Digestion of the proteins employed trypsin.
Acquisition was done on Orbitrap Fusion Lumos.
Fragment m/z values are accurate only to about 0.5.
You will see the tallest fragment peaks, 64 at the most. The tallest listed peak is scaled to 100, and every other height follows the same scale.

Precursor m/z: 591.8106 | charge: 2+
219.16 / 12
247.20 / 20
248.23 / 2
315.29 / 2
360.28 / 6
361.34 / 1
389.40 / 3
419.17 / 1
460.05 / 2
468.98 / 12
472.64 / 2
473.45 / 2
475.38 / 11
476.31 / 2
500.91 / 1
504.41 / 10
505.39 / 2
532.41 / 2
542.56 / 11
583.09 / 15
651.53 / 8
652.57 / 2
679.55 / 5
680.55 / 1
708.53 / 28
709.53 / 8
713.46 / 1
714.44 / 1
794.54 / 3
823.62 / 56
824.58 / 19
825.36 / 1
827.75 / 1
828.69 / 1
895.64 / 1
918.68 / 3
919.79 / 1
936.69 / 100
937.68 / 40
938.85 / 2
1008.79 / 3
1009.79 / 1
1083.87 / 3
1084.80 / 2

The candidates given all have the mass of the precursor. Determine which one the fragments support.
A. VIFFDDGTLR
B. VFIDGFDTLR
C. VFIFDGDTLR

B. Count of matched b and y ions: 8 for A, 17 for B and 13 for C.

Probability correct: 0.99
Fragment ions:
219.16	a2
247.20	b2
360.28	b3
361.34	b3 isotope
389.40	y3
460.05	y8-H2O++
468.98	y8++
475.38	b4
476.31	b4 isotope
504.41	y4
505.39	y4 isotope
532.41	b5
542.56	y9++
583.09	prec-H2O++
651.53	y5
652.57	y5 isotope
679.55	b6
680.55	b6 isotope
708.53	y6
709.53	y6 isotope
794.54	b7
823.62	y7
824.58	y7 isotope
918.68	y8-H2O
919.79	y8-H2O isotope
936.69	y8
937.68	y8 isotope
1008.79	b9
1009.79	b9 isotope
1083.87	y9
1084.80	y9 isotope